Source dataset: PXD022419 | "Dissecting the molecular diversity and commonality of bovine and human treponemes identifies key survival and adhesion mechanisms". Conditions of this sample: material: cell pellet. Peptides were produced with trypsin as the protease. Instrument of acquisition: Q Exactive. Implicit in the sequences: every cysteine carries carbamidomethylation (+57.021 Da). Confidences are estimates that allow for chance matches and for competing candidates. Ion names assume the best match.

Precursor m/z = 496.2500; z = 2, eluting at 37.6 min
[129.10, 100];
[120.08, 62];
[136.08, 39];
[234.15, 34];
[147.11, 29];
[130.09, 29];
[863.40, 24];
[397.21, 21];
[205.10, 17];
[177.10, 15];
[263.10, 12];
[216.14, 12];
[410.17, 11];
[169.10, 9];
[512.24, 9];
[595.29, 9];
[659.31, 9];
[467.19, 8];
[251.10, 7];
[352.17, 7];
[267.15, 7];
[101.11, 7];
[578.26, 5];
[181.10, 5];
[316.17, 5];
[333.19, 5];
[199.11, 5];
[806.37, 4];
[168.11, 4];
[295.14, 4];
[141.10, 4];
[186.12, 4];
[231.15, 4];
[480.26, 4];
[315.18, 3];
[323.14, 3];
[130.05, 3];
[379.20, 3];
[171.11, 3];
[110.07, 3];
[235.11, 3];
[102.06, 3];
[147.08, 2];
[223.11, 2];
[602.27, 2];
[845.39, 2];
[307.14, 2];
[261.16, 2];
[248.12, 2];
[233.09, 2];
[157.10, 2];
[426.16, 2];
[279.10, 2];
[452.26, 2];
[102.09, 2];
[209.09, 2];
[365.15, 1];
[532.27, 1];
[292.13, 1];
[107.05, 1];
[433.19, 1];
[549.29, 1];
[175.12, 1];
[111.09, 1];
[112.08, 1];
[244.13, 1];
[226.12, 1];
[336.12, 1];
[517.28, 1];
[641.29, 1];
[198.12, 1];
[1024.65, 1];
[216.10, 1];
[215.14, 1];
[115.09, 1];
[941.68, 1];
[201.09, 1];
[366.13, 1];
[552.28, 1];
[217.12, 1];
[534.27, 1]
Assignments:
y1: 147.11
y2: 234.15
y3: 397.21
y4: 512.24
y5: 659.31
y6: 806.37
y7: 863.40
b2: 186.12
b3: 333.19
b4: 480.26
b5: 595.29
b7: 845.39
y1-H2O: 129.10
y1-NH3: 130.09
y2-H2O: 216.14
y2-NH3: 217.12
y3-H2O: 379.20
y5-H2O: 641.29
b2-H2O: 168.11
b2-NH3: 169.10
b3-H2O: 315.18
b3-NH3: 316.17
b5-NH3: 578.26
a1: 101.11
a4: 452.26
internal GF-CO: 177.10
internal GF: 205.10
internal YS-CO: 223.11
internal YS-H2O: 233.09
internal FD-CO: 235.11
internal YS: 251.10
internal FD: 263.10
internal FF-CO: 267.15
internal DY: 279.10
internal FF: 295.14
internal GFF: 352.17
internal DYS: 366.13
internal FFD: 410.17
internal FDY: 426.16
internal GFFD: 467.19
imm(F): 120.08
imm(Y): 136.08
Potential peptides:
* KGFFDYSK: confident
Modified residues: none; Elemental formula: C48H66N10O13; Share of listed intensity explained: 88%; Backbone bonds with an ion: 7 of 7; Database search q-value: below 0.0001; Residues the ladder does not order: none